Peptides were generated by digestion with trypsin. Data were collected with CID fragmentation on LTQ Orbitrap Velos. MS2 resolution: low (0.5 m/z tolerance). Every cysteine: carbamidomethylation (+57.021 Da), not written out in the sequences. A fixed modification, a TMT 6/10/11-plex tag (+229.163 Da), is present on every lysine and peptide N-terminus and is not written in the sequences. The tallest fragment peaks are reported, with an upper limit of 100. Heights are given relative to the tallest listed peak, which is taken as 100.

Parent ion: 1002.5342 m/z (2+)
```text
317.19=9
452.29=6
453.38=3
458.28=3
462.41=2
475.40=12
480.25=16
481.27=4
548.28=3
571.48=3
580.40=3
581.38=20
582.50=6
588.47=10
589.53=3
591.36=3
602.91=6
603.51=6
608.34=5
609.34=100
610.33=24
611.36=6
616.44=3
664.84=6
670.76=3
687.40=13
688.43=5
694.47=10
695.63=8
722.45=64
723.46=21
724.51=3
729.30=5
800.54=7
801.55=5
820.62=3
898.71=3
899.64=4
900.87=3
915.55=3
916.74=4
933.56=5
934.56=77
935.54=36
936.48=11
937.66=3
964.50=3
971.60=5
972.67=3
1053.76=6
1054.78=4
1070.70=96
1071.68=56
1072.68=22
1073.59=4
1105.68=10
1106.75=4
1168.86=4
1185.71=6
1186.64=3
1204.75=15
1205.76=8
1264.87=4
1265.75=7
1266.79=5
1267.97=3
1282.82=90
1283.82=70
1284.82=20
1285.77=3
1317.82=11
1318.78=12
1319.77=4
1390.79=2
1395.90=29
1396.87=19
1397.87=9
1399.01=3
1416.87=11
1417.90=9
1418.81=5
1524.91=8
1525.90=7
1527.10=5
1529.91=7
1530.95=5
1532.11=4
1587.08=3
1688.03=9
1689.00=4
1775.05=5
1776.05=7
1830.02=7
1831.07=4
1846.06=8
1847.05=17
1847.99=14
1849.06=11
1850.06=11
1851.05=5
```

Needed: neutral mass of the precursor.
First m/z − 1.00728, then × 2: 2003.054 Da.

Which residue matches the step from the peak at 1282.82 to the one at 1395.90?
That is a gap of 113.08, so it matches leucine or isoleucine (L/I) (residue mass 113.08).

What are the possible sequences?
SYELPDGNVIVIGNER (confidence 99%)

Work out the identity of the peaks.
mz,ion
317.19,b1
452.29,a2
458.28,y4-NH3
462.41,b2-H2O
475.40,y4
480.25,b2
481.27,b2 iso1
571.48,y5-NH3
581.38,a3
588.47,y5
589.53,y5 iso1
591.36,b3-H2O
609.34,b3
610.33,b3 iso1
687.40,y6
688.43,y6 iso1
694.47,a4
722.45,b4
723.46,b4 iso1
800.54,y7
899.64,y8
934.56,b6
935.54,b6 iso1
1053.76,y10-NH3
1054.78,y10-NH3 iso1
1070.70,y10
1071.68,y10 iso1
1105.68,b8
1106.75,b8 iso1
1185.71,y11
1204.75,b9
1205.76,b9 iso1
1265.75,y12-NH3
1266.79,y12-NH3 iso1
1282.82,y12
1283.82,y12 iso1
1317.82,b10
1395.90,y13
1396.87,y13 iso1
1416.87,b11
1417.90,b11 iso1
1524.91,y14
1525.90,y14 iso1
1529.91,b12
1530.95,b12 iso1
1587.08,b13
1688.03,y15
1689.00,y15 iso1
1830.02,b15
1831.07,b15 iso1